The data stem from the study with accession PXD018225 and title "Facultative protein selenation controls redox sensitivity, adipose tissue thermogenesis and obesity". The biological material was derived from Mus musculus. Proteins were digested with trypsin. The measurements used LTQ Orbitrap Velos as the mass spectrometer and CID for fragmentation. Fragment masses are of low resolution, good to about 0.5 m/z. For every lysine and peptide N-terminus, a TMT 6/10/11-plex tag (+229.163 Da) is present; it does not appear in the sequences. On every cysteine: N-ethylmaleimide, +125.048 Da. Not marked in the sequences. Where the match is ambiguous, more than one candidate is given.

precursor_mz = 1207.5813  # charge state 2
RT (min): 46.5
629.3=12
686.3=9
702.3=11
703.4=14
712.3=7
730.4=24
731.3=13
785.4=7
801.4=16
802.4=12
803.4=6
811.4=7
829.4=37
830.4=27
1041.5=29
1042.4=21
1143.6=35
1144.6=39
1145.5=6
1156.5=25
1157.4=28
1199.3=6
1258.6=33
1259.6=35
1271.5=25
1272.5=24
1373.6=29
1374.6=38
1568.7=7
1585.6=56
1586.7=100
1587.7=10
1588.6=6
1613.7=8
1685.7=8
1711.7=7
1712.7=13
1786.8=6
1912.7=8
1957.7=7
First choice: CGNTVPDDDNQVVSLSPGSR
Match confidence: 90%
Modified residues: only the fixed ones | Elemental formula: C96[13C]4H161N28[15N]O38S | Bond coverage: 8 of 19 | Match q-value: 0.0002 | Source protein: Laminin subunit beta-1 (Lamb1, P02469) | Organism: Mus musculus | Residues whose order the peaks leave open: C1-N3, P6-D7, N10-V12, S14-R20
Assignments:
1585.6,y15
829.4,b5
1143.6,y11
1258.6,y12
1373.6,y13
1041.5,b7
1156.5,b8
1271.5,b9
730.4,b4
1272.5,b9 isotope
1042.4,b7 isotope
801.4,a5
703.4,y7
731.3,b4 isotope
802.4,y8
629.3,b3
702.3,a4
686.3,y7-NH3
712.3,b4-H2O
1568.7,y15-NH3
811.4,b5-H2O
1711.7,b13
785.4,y8-NH3
1199.3,prec-NH3(2+)
803.4,y8 isotope